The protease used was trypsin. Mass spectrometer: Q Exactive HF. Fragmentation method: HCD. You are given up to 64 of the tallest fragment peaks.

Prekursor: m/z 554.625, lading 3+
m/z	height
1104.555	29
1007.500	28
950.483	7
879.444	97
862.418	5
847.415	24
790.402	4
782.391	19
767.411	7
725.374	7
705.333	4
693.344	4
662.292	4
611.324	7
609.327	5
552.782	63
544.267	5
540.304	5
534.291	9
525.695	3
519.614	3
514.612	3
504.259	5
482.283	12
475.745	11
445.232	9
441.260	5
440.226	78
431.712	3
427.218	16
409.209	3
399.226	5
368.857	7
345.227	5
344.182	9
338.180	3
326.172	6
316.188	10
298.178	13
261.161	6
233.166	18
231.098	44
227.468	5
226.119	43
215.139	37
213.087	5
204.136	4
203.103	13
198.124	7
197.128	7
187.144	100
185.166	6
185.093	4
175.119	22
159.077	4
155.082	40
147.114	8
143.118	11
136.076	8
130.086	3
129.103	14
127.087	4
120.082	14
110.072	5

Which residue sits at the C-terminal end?
R = arginine.

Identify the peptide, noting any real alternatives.
TLTELPGAPGNEHAVR (very high)

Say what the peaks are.
imm(H) = 110.072, PG-CO internal = 127.087, PG internal = 155.082, y1 = 175.119, a2 = 187.144, b2-H2O = 197.128, TE-CO internal = 203.103, TE-H2O internal = 213.087, b2 = 215.139, PGA internal = 226.119, TE internal = 231.098, b3-H2O = 298.178, b3 = 316.188, LTE-H2O internal = 326.172, LTE internal = 344.182, y3 = 345.227, b4-H2O = 427.218, y8-NH3++ = 431.712, y8++ = 440.226, b4 = 445.232, y9++ = 475.745, y4 = 482.283, y10++ = 504.259, b5-H2O = 540.304, y11-NH3++ = 544.267, y11++ = 552.782, y12++ = 609.327, y5 = 611.324, y6 = 725.374, y7 = 782.391, y8-NH3 = 862.418, y8 = 879.444, y9 = 950.483, y10 = 1007.500, y11 = 1104.555

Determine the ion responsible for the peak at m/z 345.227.
The annotation at m/z 345.227 is y3, which stands for the last 3 residues (AVR), charge 1+.